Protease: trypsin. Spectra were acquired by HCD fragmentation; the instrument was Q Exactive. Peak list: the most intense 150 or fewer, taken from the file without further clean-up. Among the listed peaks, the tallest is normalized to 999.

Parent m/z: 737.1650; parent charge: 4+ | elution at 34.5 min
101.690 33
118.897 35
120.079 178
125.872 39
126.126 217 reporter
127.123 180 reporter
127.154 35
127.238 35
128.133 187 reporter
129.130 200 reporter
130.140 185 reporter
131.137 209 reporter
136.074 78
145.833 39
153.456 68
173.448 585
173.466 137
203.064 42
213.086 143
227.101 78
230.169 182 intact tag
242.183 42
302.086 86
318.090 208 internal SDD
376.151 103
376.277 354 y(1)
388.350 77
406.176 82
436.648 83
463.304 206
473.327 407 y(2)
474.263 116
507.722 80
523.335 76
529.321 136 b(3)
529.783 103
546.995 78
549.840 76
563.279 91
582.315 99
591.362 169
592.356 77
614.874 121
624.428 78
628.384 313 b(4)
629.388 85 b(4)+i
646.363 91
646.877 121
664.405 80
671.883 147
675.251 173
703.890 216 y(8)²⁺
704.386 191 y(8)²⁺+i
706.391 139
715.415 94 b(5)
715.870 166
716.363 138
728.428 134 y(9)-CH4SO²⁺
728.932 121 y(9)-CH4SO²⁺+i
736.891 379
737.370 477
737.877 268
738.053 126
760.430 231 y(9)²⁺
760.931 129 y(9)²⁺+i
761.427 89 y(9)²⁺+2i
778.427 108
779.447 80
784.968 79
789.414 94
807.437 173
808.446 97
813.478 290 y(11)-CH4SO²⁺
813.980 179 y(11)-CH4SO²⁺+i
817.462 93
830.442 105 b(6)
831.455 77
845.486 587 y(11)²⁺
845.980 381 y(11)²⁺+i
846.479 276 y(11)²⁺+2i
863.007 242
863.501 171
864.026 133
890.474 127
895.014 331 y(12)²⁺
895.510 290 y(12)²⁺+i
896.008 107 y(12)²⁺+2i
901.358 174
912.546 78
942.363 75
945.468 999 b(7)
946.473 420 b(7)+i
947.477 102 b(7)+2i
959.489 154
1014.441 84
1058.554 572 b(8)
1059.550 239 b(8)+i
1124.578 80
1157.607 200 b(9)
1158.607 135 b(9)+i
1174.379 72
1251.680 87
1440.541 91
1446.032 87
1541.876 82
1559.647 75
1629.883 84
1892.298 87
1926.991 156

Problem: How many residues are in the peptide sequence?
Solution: It has 21 residues.

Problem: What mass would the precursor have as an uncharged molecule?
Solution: The value is 2944.631 Da, the product of (m/z − 1.00728) and 4.

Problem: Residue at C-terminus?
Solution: Lysine (K)

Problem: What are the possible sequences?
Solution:
  (tmt)-GELVSDDLVVGIIDEAM(ox)NK(tmt)PK(tmt) (confidence 0.99)

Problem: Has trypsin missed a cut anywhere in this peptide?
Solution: Count: 0.